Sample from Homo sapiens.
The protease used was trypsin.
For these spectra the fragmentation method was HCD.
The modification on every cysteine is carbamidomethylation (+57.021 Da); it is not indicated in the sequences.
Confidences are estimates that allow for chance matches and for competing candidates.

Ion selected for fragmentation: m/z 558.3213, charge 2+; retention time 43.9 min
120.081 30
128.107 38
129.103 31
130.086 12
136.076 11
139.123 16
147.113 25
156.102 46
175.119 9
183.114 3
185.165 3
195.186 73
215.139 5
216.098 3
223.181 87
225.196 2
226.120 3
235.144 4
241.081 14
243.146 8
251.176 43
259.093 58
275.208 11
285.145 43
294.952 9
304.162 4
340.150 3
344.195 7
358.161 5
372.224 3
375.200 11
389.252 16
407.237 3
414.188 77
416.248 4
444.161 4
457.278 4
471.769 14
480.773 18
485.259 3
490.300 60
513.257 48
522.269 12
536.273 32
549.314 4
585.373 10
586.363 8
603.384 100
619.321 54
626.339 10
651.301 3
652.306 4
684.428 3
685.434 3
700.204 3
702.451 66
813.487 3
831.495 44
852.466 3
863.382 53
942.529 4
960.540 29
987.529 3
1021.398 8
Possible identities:
1) (ac)-LEEVLTNKK	99%
Mods: acetylation on the N-terminus
Calculated monoisotopic mass: 1114.6234 Da
Mass error: +4.2 ppm
Backbone bonds with an ion: 8 of 8
Measured neutral mass: 1114.628 Da
Residues whose order the peaks leave open: none
Fragment assignments: y5 603.38, b3 414.19, y6 702.45, y4 490.30, EE internal 259.09, b4 513.26, b1 156.10, y7 831.50, b2 285.15, a1 128.11, y1-H2O 129.10, y8 960.54, y1 147.11, y8 2+ 480.77, y3 389.25, y8-H2O 2+ 471.77, EE-H2O internal 241.08, y1-NH3 130.09, y2 275.21, b5 626.34, y5-H2O 585.37, y5-NH3 586.36, NK internal 243.15, TNK internal 344.20, EEV internal 358.16, LT internal 215.14, LTNK internal 457.28, prec-H2O 2+ 549.31, y8-H2O 942.53, y7 2+ 416.25, y3-NH3 372.22, TN internal 216.10, EEV-H2O internal 340.15, y7-H2O 813.49, a4 485.26